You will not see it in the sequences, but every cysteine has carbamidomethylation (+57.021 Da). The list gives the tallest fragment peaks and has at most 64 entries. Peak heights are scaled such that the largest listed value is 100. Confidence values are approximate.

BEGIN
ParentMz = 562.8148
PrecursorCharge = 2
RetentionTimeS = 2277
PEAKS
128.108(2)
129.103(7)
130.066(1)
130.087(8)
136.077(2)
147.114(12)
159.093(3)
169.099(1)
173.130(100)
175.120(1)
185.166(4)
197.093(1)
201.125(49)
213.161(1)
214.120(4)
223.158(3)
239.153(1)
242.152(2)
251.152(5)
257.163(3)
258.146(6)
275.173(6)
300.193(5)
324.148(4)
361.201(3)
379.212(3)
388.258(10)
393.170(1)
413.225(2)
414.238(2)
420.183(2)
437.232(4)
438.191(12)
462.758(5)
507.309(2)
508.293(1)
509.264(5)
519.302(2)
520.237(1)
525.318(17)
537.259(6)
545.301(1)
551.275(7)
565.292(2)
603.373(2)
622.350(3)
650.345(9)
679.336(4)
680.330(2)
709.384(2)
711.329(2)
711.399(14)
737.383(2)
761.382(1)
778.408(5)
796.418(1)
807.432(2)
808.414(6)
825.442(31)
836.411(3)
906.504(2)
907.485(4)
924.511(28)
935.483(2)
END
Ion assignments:
- 147.114: y1
- 275.173: y2
- 388.258: y3
- 525.318: y4
- 711.399: y5
- 825.442: y6
- 413.225: y6^2+
- 924.511: y7
- 462.758: y7^2+
- 519.302: y8^2+
- 201.125: b2
- 300.193: b3
- 414.238: b4
- 737.383: b6
- 129.103: y1-18
- 130.087: y1-17
- 257.163: y2-18
- 258.146: y2-17
- 507.309: y4-18
- 508.293: y4-17
- 808.414: y6-17
- 907.485: y7-17
- 173.130: a2
- 709.384: a6
- 185.166: internal LV-28
- 213.161: internal LV
- 214.120: internal VN
- 223.158: internal HL-28
- 242.152: internal LQ
- 251.152: internal HL
- 324.148: internal WH
- 379.212: internal HLQ
- 437.232: internal WHL
- 438.191: internal NWH
- 537.259: internal VNWH
- 551.275: internal NWHL
- 565.292: internal WHLQ
- 159.093: Imm-W
Interpretation: SLVNWHLQK (confident)
PTMs: none; Chemical formula: C52H81N15O13; Precursor error: +1.1 ppm; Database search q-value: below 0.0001; Protein: 28S ribosomal protein S35, mitochondrial (LOC113508990, A0A7E5X5V2); Residues: 273-281; Species: Trichoplusia ni; Neutral mass: 1123.615 Da; Order taken from the database: none

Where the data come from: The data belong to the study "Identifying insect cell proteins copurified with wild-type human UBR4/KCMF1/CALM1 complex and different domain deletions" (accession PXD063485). Sample origin: Trichoplusia ni. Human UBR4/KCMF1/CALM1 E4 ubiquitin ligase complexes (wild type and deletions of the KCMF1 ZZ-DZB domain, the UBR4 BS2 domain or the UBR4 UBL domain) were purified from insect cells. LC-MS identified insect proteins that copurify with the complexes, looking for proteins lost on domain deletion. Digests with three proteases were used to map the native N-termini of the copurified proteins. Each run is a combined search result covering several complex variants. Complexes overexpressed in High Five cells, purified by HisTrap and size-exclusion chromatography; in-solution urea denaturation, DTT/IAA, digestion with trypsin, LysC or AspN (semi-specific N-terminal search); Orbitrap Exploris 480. Recorded for this sample: strain: High Five cells; material: purified recombinant human UBR4/KCMF1/CALM1 complex with copurified insect proteins; extract: HisTrap affinity and size-exclusion purification. The peptides come from proteins digested with trypsin. Run on Orbitrap Exploris 480, fragmented with HCD.